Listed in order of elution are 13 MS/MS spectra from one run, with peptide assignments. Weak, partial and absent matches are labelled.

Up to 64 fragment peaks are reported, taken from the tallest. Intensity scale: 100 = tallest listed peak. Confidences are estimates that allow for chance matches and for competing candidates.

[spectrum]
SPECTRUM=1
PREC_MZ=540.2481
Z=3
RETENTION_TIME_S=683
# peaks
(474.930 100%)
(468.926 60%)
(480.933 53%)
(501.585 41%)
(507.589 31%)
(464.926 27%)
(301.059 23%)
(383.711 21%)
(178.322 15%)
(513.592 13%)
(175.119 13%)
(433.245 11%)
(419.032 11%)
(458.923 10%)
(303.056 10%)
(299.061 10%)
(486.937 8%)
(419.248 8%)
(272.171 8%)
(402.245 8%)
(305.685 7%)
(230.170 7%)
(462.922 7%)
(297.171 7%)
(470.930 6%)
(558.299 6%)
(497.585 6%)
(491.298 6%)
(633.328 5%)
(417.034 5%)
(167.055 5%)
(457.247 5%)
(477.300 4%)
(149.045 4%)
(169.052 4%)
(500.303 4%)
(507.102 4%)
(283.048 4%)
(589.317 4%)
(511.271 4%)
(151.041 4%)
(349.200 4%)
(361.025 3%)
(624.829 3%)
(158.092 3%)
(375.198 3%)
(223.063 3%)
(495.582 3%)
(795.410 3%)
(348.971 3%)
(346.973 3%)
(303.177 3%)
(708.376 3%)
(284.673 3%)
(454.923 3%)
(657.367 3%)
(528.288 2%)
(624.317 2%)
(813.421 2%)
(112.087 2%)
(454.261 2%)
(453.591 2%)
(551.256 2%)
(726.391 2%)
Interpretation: [+229.1629]-SHRSS[+79.9663]VSS[+79.9663]VGAR, 55% / [+229.1629]-SHRSS[+79.9663]VS[+79.9663]SVGAR, 35%
Peak assignments under the best match: 112.087 = imm(R-NH3); 158.092 = y1-NH3; 175.119 = y1; 230.170 = whole tag; 297.171 = b3-NH3^2+; 303.177 = y3; 305.685 = b3^2+; 349.200 = b4^2+; 383.711 = b5-H3PO4^2+; 402.245 = y4; 433.245 = b6-H3PO4^2+; 454.261 = b2; 507.589 = p-H3PO4^3+; 558.299 = y6-H3PO4; 657.367 = y7-H3PO4

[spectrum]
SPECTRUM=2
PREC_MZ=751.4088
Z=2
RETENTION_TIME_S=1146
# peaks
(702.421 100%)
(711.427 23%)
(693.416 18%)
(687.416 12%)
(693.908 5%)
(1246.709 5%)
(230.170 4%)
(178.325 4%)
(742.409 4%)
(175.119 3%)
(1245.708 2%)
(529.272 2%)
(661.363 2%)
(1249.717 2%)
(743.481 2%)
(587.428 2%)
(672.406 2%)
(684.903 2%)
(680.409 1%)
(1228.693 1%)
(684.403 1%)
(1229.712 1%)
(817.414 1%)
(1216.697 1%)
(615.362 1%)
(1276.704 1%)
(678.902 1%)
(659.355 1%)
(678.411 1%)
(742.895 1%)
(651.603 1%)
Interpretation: [+229.1629]-K[+229.1629]SS[+79.9663]TGQISR, 50% / [+229.1629]-K[+229.1629]S[+79.9663]STGQISR, 35%
Peak assignments under the best match: 175.119 = y1; 230.170 = whole tag; 587.428 = b1; 615.362 = b8-H3PO4^2+; 661.363 = y6; 702.421 = p-H3PO4^2+; 742.409 = p-H2O^2+; 742.895 = p-NH3^2+; 743.481 = b3-H3PO4; 817.414 = y8-H3PO4; 1229.712 = b8-H3PO4

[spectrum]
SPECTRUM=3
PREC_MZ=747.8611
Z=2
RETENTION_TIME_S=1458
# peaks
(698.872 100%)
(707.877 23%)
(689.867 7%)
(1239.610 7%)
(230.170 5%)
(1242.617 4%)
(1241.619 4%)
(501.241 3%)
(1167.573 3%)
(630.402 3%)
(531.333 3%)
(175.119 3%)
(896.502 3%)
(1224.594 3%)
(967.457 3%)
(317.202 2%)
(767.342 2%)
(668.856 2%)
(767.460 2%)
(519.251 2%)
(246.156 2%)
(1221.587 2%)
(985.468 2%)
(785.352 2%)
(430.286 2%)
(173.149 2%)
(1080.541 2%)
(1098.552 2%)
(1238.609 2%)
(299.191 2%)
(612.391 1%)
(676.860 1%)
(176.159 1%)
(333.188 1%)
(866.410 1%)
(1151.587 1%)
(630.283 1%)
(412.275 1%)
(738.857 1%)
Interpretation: [+229.1629]-SITVHEGES[+79.9663]AR, 99%
Peak assignments: 175.119 = y1; 230.170 = whole tag; 246.156 = y2; 317.202 = b1; 412.275 = b2-H2O; 430.286 = b2; 501.241 = y5-H3PO4; 531.333 = b3; 612.391 = b4-H2O; 630.283 = y6-H3PO4; 630.402 = b4; 698.872 = p-H3PO4^2+; 738.857 = p-H2O^2+; 767.342 = y7-H3PO4; 767.460 = b5; 866.410 = y8-H3PO4; 896.502 = b6; 967.457 = y9-H3PO4; 1080.541 = y10-H3PO4; 1151.587 = b9-H3PO4

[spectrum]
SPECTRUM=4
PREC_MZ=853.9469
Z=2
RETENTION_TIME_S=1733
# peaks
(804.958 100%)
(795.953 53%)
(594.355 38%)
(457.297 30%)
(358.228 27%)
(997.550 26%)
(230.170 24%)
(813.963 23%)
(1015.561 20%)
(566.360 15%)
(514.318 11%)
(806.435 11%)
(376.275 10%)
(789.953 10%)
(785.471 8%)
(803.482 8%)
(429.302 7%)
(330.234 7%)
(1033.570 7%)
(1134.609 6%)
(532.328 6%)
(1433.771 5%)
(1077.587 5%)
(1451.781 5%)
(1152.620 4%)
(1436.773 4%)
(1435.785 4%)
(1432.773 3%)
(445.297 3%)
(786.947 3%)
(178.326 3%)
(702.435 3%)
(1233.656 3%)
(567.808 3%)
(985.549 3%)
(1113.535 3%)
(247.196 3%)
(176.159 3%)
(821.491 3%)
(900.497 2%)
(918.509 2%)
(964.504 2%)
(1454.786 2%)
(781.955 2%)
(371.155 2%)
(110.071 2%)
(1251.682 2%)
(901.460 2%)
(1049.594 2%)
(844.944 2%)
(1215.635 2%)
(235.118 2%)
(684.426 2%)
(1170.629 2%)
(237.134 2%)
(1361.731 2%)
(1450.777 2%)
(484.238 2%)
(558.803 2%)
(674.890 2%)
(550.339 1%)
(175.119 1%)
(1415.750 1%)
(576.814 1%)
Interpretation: [+229.1629]-QVHPDTGISS[+79.9663]K[+229.1629], 75% / [+229.1629]-QVHPDTGIS[+79.9663]SK[+229.1629], 25%
Peak assignments under the best match: 110.071 = imm(H); 230.170 = whole tag; 235.118 = int(HP); 237.134 = int(VH); 330.234 = a1; 358.228 = b1; 371.155 = int(PDTG); 376.275 = y1; 429.302 = a2; 445.297 = y2-H3PO4; 457.297 = b2; 484.238 = int(PDTGI); 532.328 = y3-H3PO4; 566.360 = a3; 576.814 = y9-H3PO4^2+; 594.355 = b3; 702.435 = y5-H3PO4; 803.482 = y6-H3PO4; 804.958 = p-H3PO4^2+; 806.435 = b5; 844.944 = p-H2O^2+; 901.460 = y6; 918.509 = y7-H3PO4; 964.504 = b7; 1015.561 = y8-H3PO4; 1049.594 = a8; 1077.587 = b8; 1113.535 = y8; 1152.620 = y9-H3PO4; 1251.682 = y10-H3PO4

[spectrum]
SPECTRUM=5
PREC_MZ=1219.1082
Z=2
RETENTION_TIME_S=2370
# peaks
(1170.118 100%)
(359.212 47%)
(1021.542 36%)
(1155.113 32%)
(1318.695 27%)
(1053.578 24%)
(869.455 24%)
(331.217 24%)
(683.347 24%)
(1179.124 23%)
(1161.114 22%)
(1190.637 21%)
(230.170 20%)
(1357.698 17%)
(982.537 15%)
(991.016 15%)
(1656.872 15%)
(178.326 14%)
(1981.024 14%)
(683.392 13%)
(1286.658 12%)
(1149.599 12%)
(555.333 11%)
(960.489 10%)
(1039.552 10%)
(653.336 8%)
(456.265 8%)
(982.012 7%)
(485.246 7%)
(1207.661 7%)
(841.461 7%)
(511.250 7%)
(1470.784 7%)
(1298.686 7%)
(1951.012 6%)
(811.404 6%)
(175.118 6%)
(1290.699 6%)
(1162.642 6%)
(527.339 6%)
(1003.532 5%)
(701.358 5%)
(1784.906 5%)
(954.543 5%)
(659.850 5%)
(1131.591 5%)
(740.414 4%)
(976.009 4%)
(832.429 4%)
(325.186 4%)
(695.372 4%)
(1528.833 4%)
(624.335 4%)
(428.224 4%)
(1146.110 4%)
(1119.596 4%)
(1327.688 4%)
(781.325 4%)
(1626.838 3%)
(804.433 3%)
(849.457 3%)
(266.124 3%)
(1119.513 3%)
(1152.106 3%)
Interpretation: [+229.1629]-EPVQGEIAHQPLQPTGPS[+79.9663]SR, 55% / [+229.1629]-EPVQGEIAHQPLQPTGPSS[+79.9663]R, 45%
Peak assignments under the best match: 175.118 = y1; 230.170 = whole tag; 266.124 = int(HQ); 325.186 = int(PVQ); 331.217 = a1; 359.212 = b1; 428.224 = y4-H3PO4; 456.265 = b2; 485.246 = y5-H3PO4; 511.250 = int(PVQGE); 527.339 = a3; 555.333 = b3; 624.335 = int(PVQGEI); 659.850 = b10^2+; 683.347 = y7-H3PO4; 683.392 = b4; 740.414 = b5; 781.325 = y7; 811.404 = y8-H3PO4; 841.461 = a6; 869.455 = b6; 954.543 = a7; 982.537 = b7; 991.016 = y19-H3PO4^2+; 1021.542 = y10-H3PO4; 1039.552 = b18-H3PO4^2+; 1053.578 = b8; 1119.513 = y10; 1149.599 = y11-H3PO4; 1162.642 = a9; 1170.118 = p-H3PO4^2+; 1190.637 = b9; 1286.658 = y12-H3PO4; 1290.699 = a10; 1318.695 = b10; 1357.698 = y13-H3PO4; 1470.784 = y14-H3PO4; 1528.833 = b12; 1784.906 = y17-H3PO4; 1981.024 = y19-H3PO4

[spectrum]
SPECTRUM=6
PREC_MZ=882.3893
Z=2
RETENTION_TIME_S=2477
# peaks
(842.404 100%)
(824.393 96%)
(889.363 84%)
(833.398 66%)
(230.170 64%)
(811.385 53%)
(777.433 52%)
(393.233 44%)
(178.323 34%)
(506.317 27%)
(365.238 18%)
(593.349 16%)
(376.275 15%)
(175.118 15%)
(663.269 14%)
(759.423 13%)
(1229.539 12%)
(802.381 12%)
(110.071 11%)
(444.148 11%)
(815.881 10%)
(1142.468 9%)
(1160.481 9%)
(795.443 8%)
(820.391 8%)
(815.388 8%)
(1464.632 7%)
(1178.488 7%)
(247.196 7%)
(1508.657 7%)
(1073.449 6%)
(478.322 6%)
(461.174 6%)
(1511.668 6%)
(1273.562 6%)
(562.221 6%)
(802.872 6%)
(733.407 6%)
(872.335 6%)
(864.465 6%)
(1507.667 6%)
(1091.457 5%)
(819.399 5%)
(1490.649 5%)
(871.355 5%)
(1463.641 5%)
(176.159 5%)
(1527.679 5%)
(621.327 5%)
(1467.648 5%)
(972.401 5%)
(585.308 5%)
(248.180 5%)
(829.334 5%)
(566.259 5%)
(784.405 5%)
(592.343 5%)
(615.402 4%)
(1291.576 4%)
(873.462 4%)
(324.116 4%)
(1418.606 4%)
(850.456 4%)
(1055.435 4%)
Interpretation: [+229.1629]-YLSTT[+79.9663]PETTHC[+45.9877]R, 98%
Peak assignments: 110.071 = imm(H); 175.118 = y1; 230.170 = whole tag; 324.116 = y2; 365.238 = a1; 393.233 = b1; 444.148 = y3-NH3; 461.174 = y3; 478.322 = a2; 506.317 = b2; 562.221 = y4; 566.259 = int(PETTH); 593.349 = b3; 663.269 = y5; 777.433 = b5-H3PO4; 833.398 = p-H3PO4^2+; 871.355 = y7-H2O; 872.335 = y7-NH3; 889.363 = y7; 972.401 = y8-H3PO4; 1073.449 = y9-H3PO4; 1160.481 = y10-H3PO4; 1273.562 = y11-H3PO4

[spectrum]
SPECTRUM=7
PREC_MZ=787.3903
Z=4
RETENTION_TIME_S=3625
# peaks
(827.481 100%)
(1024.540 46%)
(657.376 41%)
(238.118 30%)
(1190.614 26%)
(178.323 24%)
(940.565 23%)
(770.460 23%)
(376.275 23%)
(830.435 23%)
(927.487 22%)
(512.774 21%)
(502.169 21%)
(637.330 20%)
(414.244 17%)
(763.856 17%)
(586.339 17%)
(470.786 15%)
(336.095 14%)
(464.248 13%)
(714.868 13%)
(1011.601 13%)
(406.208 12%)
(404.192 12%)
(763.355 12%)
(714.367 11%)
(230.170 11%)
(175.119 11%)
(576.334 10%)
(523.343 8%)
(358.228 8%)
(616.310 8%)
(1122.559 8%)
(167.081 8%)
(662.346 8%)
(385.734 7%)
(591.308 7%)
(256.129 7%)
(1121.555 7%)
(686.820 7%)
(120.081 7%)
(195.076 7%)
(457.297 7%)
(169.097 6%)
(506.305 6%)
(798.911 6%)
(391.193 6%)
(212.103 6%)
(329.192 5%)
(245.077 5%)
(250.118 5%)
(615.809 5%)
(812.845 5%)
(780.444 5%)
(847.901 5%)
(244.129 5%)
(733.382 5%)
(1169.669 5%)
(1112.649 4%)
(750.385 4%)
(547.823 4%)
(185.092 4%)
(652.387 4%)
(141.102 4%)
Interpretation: [+229.1629]-QVEALGLATGVSPAPGT[+79.9663]PS[+79.9663]PPPAATVTDR, 80% / [+229.1629]-QVEALGLATGVS[+79.9663]PAPGTPS[+79.9663]PPPAATVTDR, 15%
Peak assignments under the best match: 141.102 = int(PA-CO); 167.081 = int(SP-H2O); 169.097 = int(PA); 175.119 = y1; 185.092 = int(SP); 230.170 = whole tag; 238.118 = int(SPA-H2O); 244.129 = int(GVS); 256.129 = int(SPA); 336.095 = int(PGT[+79.9663]); 358.228 = b1; 391.193 = y3; 457.297 = b2; 464.248 = y9^2+; 512.774 = y10^2+; 586.339 = b3; 591.308 = y5; 657.376 = b4; 662.346 = y6; 733.382 = y7; 763.355 = y15-H3PO4^2+; 763.856 = y15-H3PO4^2+ 13C; 770.460 = b5; 827.481 = b6; 830.435 = y8; 927.487 = y9; 940.565 = b7; 1011.601 = b8; 1024.540 = y10; 1112.649 = b9; 1169.669 = b10; 1190.614 = y12-H3PO4

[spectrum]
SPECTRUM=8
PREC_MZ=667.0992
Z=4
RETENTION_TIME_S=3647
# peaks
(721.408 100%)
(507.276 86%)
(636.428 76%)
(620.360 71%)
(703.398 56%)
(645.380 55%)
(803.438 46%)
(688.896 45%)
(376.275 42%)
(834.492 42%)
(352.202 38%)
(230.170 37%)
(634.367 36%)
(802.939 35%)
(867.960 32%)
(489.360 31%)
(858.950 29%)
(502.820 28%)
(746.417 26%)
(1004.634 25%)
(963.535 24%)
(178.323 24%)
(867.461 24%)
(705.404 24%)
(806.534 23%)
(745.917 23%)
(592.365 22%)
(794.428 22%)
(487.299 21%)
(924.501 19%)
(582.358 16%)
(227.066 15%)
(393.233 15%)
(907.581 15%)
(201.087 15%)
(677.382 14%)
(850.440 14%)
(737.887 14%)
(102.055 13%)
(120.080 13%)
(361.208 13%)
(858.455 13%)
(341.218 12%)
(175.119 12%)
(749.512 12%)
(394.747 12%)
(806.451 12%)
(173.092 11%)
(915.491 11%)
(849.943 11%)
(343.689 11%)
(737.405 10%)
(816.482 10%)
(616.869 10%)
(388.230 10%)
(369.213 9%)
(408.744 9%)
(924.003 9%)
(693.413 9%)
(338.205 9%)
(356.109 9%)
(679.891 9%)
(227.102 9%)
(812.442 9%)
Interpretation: [+229.1629]-YNLTLENNSGS[+79.9663]K[+229.1629]TAFVNVR, 98%
Peak assignments: 102.055 = imm(E); 120.080 = imm(F); 173.092 = int(TA); 175.119 = y1; 230.170 = whole tag; 388.230 = y3; 393.233 = b1; 487.299 = y4; 507.276 = b2; 582.358 = y8^2+; 592.365 = a3; 616.869 = y9-H3PO4^2+; 620.360 = b3; 634.367 = y5; 645.380 = y10-H3PO4^2+; 688.896 = y11-H3PO4^2+; 693.413 = a4; 703.398 = b4-H2O; 705.404 = y6; 721.408 = b4; 737.887 = y11^2+; 745.917 = y12-H3PO4^2+; 746.417 = y12-H3PO4^2+ 13C; 802.939 = y13-H3PO4^2+; 803.438 = y13-H3PO4^2+ 13C; 806.451 = y7; 816.482 = b5-H2O; 834.492 = b5; 867.461 = y14-H3PO4^2+; 867.960 = y14-H3PO4^2+ 13C; 924.003 = y15-H3PO4^2+; 924.501 = y15-H3PO4^2+ 13C; 963.535 = b6

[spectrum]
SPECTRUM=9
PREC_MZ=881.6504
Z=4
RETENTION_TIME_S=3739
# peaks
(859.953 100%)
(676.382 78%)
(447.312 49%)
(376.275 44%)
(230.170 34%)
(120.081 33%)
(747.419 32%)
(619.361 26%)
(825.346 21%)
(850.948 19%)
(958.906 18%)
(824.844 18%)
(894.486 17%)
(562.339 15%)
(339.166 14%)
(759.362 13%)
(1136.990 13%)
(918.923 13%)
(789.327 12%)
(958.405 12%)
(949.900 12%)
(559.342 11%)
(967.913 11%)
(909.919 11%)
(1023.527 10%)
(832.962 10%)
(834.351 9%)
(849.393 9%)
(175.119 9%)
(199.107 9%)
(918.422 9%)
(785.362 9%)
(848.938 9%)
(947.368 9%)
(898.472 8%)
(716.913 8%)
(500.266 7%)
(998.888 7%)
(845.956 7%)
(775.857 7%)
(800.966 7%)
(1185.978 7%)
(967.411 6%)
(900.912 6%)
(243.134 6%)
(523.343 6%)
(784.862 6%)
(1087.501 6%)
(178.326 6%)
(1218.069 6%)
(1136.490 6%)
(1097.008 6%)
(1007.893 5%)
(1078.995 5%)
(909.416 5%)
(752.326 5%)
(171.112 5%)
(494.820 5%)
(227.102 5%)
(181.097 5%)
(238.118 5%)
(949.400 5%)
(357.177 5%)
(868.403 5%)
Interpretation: [+229.1629]-SNS[+79.9663]FSDEREFS[+79.9663]APSTPTGTLEFAGGDAK[+229.1629], 40% / [+229.1629]-S[+79.9663]NSFSDEREFS[+79.9663]APSTPTGTLEFAGGDAK[+229.1629], 35% / [+229.1629]-SNSFS[+79.9663]DEREFS[+79.9663]APSTPTGTLEFAGGDAK[+229.1629], 10%
Peak assignments under the best match: 120.081 = imm(F); 171.112 = int(TP-CO); 181.097 = int(TP-H2O); 199.107 = int(TP); 230.170 = whole tag; 243.134 = int(LE); 357.177 = int(APST); 376.275 = y1; 447.312 = y2; 500.266 = b3-H3PO4; 562.339 = y3; 619.361 = y4; 676.382 = y5; 747.419 = y6; 789.327 = b11-H3PO4^2+; 824.844 = b12-H3PO4^2+; 825.346 = b12-H3PO4^2+ 13C; 849.393 = b6-H3PO4; 894.486 = y7; 947.368 = b6; 967.411 = b15-H3PO4^2+; 967.913 = b15-H3PO4^2+ 13C; 1007.893 = b15-NH3^2+; 1023.527 = y8; 1185.978 = b19-NH3^2+

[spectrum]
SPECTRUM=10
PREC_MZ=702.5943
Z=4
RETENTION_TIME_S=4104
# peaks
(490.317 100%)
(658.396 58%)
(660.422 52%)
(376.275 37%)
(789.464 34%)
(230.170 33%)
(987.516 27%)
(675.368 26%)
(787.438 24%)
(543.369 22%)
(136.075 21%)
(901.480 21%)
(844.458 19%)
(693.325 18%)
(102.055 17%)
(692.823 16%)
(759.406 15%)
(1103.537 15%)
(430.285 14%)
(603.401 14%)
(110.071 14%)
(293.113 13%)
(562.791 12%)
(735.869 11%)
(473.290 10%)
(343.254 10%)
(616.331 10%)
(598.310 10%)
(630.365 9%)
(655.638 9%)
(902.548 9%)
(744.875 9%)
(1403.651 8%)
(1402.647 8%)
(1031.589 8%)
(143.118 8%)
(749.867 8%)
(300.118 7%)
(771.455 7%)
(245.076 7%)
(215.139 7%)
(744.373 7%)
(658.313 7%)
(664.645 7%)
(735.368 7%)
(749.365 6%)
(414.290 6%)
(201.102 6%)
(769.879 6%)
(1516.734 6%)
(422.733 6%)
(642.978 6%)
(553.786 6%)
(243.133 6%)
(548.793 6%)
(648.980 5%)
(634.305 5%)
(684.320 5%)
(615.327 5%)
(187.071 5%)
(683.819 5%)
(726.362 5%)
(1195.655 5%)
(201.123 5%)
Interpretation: [+229.1629]-LSLDEGGSDT[+79.9663]ESLYEIEGLNK[+229.1629], 50% / [+229.1629]-LSLDEGGSDTES[+79.9663]LYEIEGLNK[+229.1629], 35% / [+229.1629]-LSLDEGGS[+79.9663]DTESLYEIEGLNK[+229.1629], 5%
Peak assignments under the best match: 102.055 = imm(E); 136.075 = imm(Y); 187.071 = int(EG); 201.123 = int(SL); 215.139 = int(EI-CO); 230.170 = whole tag; 243.133 = int(EI); 245.076 = int(DE); 293.113 = int(YE); 343.254 = b1; 376.275 = y1; 430.285 = b2; 473.290 = y2-NH3; 490.317 = y2; 543.369 = b3; 603.401 = y3; 658.396 = b4; 660.422 = y4; 771.455 = y5-H2O; 787.438 = b5; 789.464 = y5; 844.458 = b6; 901.480 = b7; 902.548 = y6; 1031.589 = y7; 1103.537 = b9; 1402.647 = b12-H3PO4; 1403.651 = b12-H3PO4 13C

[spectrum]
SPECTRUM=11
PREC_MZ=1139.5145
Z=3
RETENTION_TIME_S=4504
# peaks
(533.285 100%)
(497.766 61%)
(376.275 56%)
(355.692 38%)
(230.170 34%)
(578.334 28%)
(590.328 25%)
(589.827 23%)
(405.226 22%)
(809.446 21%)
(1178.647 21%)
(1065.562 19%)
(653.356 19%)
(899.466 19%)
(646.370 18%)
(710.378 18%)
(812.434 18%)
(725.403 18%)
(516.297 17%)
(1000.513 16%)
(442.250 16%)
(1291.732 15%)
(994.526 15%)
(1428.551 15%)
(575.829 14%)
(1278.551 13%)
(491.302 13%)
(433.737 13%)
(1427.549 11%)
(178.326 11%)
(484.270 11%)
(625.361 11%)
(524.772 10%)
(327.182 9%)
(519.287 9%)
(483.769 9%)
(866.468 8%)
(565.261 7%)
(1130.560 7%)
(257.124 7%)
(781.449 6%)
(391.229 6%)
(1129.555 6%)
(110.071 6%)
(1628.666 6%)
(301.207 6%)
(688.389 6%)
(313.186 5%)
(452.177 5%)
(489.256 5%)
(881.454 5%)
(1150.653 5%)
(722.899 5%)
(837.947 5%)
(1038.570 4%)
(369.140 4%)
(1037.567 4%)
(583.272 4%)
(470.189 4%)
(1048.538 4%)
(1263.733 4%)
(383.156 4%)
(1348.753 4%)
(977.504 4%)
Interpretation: [+229.1629]-ATNHGVGQAILTS[+79.9663]TESLC[+45.9877]C[+45.9877]ETSSFSDK[+229.1629], 35% / [+229.1629]-ATNHGVGQAILTSTES[+79.9663]LC[+45.9877]C[+45.9877]ETSSFSDK[+229.1629], 35% / [+229.1629]-ATNHGVGQAILTST[+79.9663]ESLC[+45.9877]C[+45.9877]ETSSFSDK[+229.1629], 15% / [+229.1629]-ATNHGVGQAILT[+79.9663]STESLC[+45.9877]C[+45.9877]ETSSFSDK[+229.1629], 10%
Peak assignments under the best match: 110.071 = imm(H); 230.170 = whole tag; 257.124 = int(GQA); 301.207 = b1; 313.186 = int(QAI); 327.182 = b4^2+; 355.692 = b5^2+; 376.275 = y1; 405.226 = b6^2+; 433.737 = b7^2+; 489.256 = b8-NH3^2+; 491.302 = y2; 497.766 = b8^2+; 516.297 = b3; 524.772 = b9-NH3^2+; 533.285 = b9^2+; 578.334 = y3; 589.827 = b10^2+; 590.328 = b10^2+ 13C; 625.361 = a4; 646.370 = b11^2+; 653.356 = b4; 710.378 = b5; 725.403 = y4; 781.449 = a6; 809.446 = b6; 812.434 = y5; 866.468 = b7; 881.454 = y6-H2O; 899.466 = y6; 977.504 = b8-NH3; 994.526 = b8; 1000.513 = y7; 1037.567 = a9; 1038.570 = a9 13C; 1048.538 = b9-NH3; 1065.562 = b9; 1129.555 = y8; 1130.560 = y8 13C; 1150.653 = a10; 1178.647 = b10; 1263.733 = a11; 1278.551 = y9; 1291.732 = b11; 1427.549 = y10; 1428.551 = y10 13C

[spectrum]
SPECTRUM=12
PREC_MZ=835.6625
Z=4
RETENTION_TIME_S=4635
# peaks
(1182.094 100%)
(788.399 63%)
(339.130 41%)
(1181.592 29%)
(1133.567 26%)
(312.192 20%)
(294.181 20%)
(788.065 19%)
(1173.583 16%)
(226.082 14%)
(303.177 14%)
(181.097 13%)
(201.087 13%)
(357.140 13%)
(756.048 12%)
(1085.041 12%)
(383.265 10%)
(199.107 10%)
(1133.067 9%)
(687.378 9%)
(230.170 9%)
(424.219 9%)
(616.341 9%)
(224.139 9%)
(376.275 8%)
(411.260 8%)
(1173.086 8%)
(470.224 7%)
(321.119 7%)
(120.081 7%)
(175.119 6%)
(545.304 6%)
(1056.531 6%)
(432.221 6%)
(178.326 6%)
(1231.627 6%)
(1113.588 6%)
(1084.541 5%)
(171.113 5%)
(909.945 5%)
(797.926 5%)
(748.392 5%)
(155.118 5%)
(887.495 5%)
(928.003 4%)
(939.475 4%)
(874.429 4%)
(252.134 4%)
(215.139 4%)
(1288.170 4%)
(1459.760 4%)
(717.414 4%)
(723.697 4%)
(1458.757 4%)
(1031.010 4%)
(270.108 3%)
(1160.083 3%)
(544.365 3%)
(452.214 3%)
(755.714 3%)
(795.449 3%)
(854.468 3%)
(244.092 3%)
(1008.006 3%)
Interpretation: [+42.0106]-ASSS[+79.9663]LPTLVPPGPHC[+45.9877]LRPFTPESLAAIEQR, 50% / [+42.0106]-ASS[+79.9663]SLPTLVPPGPHC[+45.9877]LRPFTPESLAAIEQR, 30% / [+42.0106]-ASSSLPT[+79.9663]LVPPGPHC[+45.9877]LRPFTPESLAAIEQR, 15%
Peak assignments under the best match: 120.081 = imm(F); 175.119 = y1; 201.087 = b2; 252.134 = int(PPG); 270.108 = b3-H2O; 294.181 = int(VPP); 303.177 = y2; 312.192 = int(LPT); 357.140 = b4-H3PO4; 411.260 = int(PTLV); 432.221 = y3; 470.224 = b5-H3PO4; 545.304 = y4; 616.341 = y5; 687.378 = y6; 755.714 = y20^3+; 788.065 = y21^3+; 887.495 = y8; 1084.541 = y19^2+; 1085.041 = y19^2+ 13C; 1113.588 = y10; 1133.067 = y20^2+; 1173.086 = y21-NH3^2+; 1173.583 = y21-NH3^2+ 13C; 1181.592 = y21^2+; 1458.757 = y13; 1459.760 = y13 13C

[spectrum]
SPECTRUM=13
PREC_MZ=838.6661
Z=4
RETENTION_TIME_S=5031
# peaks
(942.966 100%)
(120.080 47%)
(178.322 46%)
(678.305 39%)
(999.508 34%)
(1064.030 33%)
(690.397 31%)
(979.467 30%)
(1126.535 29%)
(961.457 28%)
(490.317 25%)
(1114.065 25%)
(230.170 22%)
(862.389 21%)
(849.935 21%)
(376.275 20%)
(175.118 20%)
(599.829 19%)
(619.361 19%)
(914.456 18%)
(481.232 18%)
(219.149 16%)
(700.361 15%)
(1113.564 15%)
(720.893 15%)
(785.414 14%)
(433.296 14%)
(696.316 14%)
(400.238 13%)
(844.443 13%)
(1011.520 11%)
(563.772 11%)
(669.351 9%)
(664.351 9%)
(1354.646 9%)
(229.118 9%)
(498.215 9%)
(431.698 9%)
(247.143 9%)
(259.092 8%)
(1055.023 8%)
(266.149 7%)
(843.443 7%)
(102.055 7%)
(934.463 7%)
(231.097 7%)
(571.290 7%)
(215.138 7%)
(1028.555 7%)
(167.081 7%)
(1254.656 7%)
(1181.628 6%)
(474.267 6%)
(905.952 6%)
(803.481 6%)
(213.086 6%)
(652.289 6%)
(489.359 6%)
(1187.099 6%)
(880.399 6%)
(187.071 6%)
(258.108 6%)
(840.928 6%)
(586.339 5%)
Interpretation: [+229.1629]-TS[+79.9663]PTPSVFVELGEEELEAVTARPEAVER, 60% / [+229.1629]-T[+79.9663]SPTPSVFVELGEEELEAVTARPEAVER, 40%
Peak assignments under the best match: 102.055 = imm(E); 120.080 = imm(F); 175.118 = y1; 187.071 = int(GE); 219.149 = int(VF-CO); 229.118 = int(VE); 230.170 = whole tag; 231.097 = int(EE-CO); 247.143 = int(VF); 259.092 = int(EE); 400.238 = b2-H3PO4; 474.267 = y4; 498.215 = b2; 599.829 = y11^2+; 664.351 = y12^2+; 678.305 = b4-H2O; 696.316 = b4; 700.361 = y6; 720.893 = y13^2+; 785.414 = y14^2+; 840.928 = y15-H2O^2+; 849.935 = y15^2+; 862.389 = b6-H2O; 880.399 = b6; 914.456 = y16^2+; 942.966 = y17^2+; 961.457 = b7-H2O; 979.467 = b7; 999.508 = y18^2+; 1011.520 = y9-NH3; 1028.555 = y9; 1055.023 = y19-H2O^2+; 1064.030 = y19^2+; 1113.564 = y20^2+; 1114.065 = y20^2+ 13C; 1126.535 = b8; 1181.628 = y11-NH3; 1187.099 = y21^2+; 1354.646 = b10

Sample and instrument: Species: Mus musculus. The study asks how the natural compound Corylin delays aging in mice, using proteome, phosphoproteome and lysine acetylome profiling of quadriceps, kidney and liver from male and female mice. Young, aged, and aged Corylin-treated mice are compared, with samples multiplexed by TMT 10-plex labeling alongside a pooled reference channel. These runs are the phosphoproteome part. For digestion, trypsin was used. Note that the instrument was Orbitrap Fusion Lumos.